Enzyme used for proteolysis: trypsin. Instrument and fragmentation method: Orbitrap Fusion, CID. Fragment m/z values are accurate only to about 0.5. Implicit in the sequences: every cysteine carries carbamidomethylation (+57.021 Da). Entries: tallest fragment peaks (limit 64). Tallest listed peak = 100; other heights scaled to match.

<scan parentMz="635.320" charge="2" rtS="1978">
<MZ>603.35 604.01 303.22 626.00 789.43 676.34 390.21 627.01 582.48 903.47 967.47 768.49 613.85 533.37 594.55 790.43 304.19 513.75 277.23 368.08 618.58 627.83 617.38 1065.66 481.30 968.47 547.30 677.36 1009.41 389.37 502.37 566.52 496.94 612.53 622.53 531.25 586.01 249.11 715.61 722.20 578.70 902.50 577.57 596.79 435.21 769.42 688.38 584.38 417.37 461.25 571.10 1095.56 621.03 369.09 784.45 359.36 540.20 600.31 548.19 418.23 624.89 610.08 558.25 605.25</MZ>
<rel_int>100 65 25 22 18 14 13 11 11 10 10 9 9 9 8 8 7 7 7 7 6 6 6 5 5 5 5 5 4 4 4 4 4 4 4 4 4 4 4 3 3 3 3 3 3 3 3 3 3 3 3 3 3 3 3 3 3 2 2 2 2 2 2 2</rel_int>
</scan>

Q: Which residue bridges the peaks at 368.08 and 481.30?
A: Gap 113.22: leucine or isoleucine (L/I), residue mass 113.08.

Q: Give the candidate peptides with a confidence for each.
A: {"GM[+15.9949]YLLEEDKR": "99%"}

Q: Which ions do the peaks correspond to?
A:
ion	m/z
y2	303.22
y3	418.23
y4	547.30
y5	676.34
y6	789.43
y7	902.50
y8	1065.66
y8++	533.37
b3	368.08
b4	481.30
b8	967.47
b9	1095.56
y4 isotope	548.19
y5 isotope	677.36
y6 isotope	790.43
b8 isotope	968.47

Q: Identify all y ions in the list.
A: y2, y3, y4, y5, y6, y7 and y8.

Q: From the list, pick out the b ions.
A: b3, b4, b8 and b9.